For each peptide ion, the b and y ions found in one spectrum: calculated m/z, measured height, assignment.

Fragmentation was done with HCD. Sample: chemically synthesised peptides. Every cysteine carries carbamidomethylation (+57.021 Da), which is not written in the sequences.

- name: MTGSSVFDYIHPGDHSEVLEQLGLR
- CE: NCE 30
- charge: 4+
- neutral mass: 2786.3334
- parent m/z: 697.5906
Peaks
175.119	0.071 y(1)+
233.095	0.365 b(2)+
288.203	0.017 y(2)+
290.117	0.022 b(3)+
345.224	0.138 y(3)+
377.149	0.018 b(4)+
458.309	0.115 y(4)+
562.957	0.013 y(15)+++
586.367	0.188 y(5)+
640.852	0.094 y(11)++
655.006	0.017 y(17)+++
693.348	0.073 y(18)+++
710.318	0.012 b(7)+
715.410	0.337 y(6)+
726.876	0.023 y(13)++
742.371	0.210 y(19)+++
775.394	1.000 y(20)+++
775.402	1.000 y(14)++
804.405	0.094 y(21)+++
828.494	0.343 y(7)+
833.415	0.069 y(22)+++
843.932	0.470 y(15)++
852.422	0.173 y(23)+++
886.105	0.080 y(24)+++
900.474	0.147 y(16)++
927.562	0.219 y(8)+
982.005	0.290 y(17)++
1039.519	0.459 y(18)++
1056.605	0.094 y(9)+
1113.053	0.826 y(19)++
1143.637	0.118 y(10)+
1162.587	0.105 y(20)++
1206.103	0.064 y(21)++
1280.696	0.082 y(11)+
1452.744	0.038 y(13)+
1549.797	0.197 y(14)+

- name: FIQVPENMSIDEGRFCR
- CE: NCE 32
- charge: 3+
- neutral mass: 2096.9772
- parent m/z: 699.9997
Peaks
175.119	0.038 y(1)+
261.160	0.130 b(2)+
335.150	0.008 y(2)+
348.174	0.012 y(5)++
389.218	0.278 b(3)+
412.695	0.065 y(6)++
470.209	0.002 y(7)++
482.218	0.016 y(3)+
488.287	0.023 b(4)+
526.751	0.003 y(8)++
570.267	0.016 y(9)++
635.787	0.020 y(10)++
692.808	0.092 y(11)++
695.341	0.023 y(5)+
757.330	0.040 y(12)++
805.856	1.000 y(13)++
824.383	0.083 y(6)+
855.390	0.194 y(14)++
919.420	0.164 y(15)++
939.410	0.007 y(7)+
975.962	0.005 y(16)++
1052.494	0.002 y(8)+
1139.526	0.004 y(9)+
1270.567	0.002 y(10)+
1610.705	0.003 y(13)+

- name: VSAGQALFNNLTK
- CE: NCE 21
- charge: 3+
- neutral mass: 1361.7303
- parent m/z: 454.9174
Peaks
147.113	0.023 y(1)+
187.108	0.135 b(2)+
248.160	0.075 y(2)+
368.703	0.120 y(6)++
425.245	0.038 y(7)++
443.225	0.261 b(5)+
475.287	0.036 y(4)+
514.262	1.000 b(6)+
553.304	0.025 y(10)++
588.822	0.040 y(11)++
589.330	0.268 y(5)+
627.346	0.232 b(7)+
632.338	0.059 y(12)++
736.399	0.908 y(6)+
849.483	0.139 y(7)+
920.520	0.065 y(8)+
1002.500	0.022 b(10)+

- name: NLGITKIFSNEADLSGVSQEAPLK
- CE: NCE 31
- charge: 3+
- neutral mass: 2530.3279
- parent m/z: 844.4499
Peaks
147.113	0.277 y(1)+
228.134	0.859 b(2)+
260.197	0.076 y(2)+
285.156	0.587 b(3)+
357.250	1.000 y(3)+
398.240	0.292 b(4)+
428.287	0.336 y(4)+
557.329	0.203 y(5)+
609.330	0.136 b(11)++
685.388	0.200 y(6)+
702.362	0.269 b(13)++
740.466	0.208 b(7)+
772.420	0.830 y(7)+
802.420	0.082 b(15)++
871.488	0.194 y(8)+
887.535	0.192 b(8)+
896.442	0.076 y(17)++
928.510	0.854 y(9)+
974.567	0.078 b(9)+
1015.542	0.833 y(10)+
1128.626	0.117 y(11)+
1152.608	0.158 y(22)++
1217.652	0.097 b(11)+
1243.653	0.271 y(12)+
1314.690	0.081 y(13)+
1403.717	0.212 b(13)+

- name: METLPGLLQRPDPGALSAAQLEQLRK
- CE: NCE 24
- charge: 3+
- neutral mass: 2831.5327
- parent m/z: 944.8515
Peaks
147.113	0.025 y(1)+
261.090	0.149 b(2)+
362.138	0.423 b(3)+
475.222	0.097 b(4)+
544.357	0.039 y(4)+
572.328	0.023 y(10)++
673.399	0.034 y(5)+
741.425	0.261 y(14)++
786.483	0.023 y(6)+
925.516	0.037 y(17)++
1046.087	0.086 y(19)++
1056.616	0.031 y(9)+
1102.629	0.030 y(20)++
1131.140	0.062 y(21)++
1143.648	0.041 y(10)+
1179.666	1.000 y(22)++
1236.208	0.035 y(23)++
1286.732	0.092 y(24)++
1351.704	0.118 b(12)+
1481.844	0.090 y(14)+

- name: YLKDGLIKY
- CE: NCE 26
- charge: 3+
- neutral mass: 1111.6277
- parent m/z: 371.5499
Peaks
182.081	0.193 y(1)+
212.134	0.054 y(3)++
260.642	0.016 b(4)++
268.676	0.023 y(4)++
277.155	0.063 b(2)+
289.153	0.009 b(5)++
310.176	0.379 y(2)+
345.695	0.007 b(6)++
405.250	0.012 b(3)+
418.747	0.500 y(7)++
423.260	0.372 y(3)+
466.284	0.077 b(8)++
475.289	1.000 y(8)++
520.277	0.025 b(4)+
536.344	0.029 y(4)+
577.298	0.086 b(5)+
593.366	0.087 y(5)+
690.382	0.076 b(6)+
708.393	0.355 y(6)+
803.466	0.015 b(7)+
836.488	0.069 y(7)+

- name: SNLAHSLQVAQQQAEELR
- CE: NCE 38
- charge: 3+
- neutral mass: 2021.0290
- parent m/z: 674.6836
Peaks
175.119	0.515 y(1)+
202.082	0.407 b(2)+
288.203	0.743 y(2)+
315.166	0.156 b(3)+
362.193	0.022 b(7)++
386.203	0.038 b(4)+
417.246	0.326 y(3)+
426.222	0.118 b(8)++
475.756	0.027 b(9)++
523.262	0.398 b(5)+
546.288	0.407 y(4)+
610.294	0.409 b(6)+
617.325	0.938 y(5)+
723.378	0.326 b(7)+
745.384	0.636 y(6)+
851.437	1.000 b(8)+
873.442	0.729 y(7)+
950.505	0.338 b(9)+
1001.501	0.436 y(8)+
1021.543	0.219 b(10)+
1072.538	0.274 y(9)+
1149.601	0.040 b(11)+
1171.607	0.034 y(10)+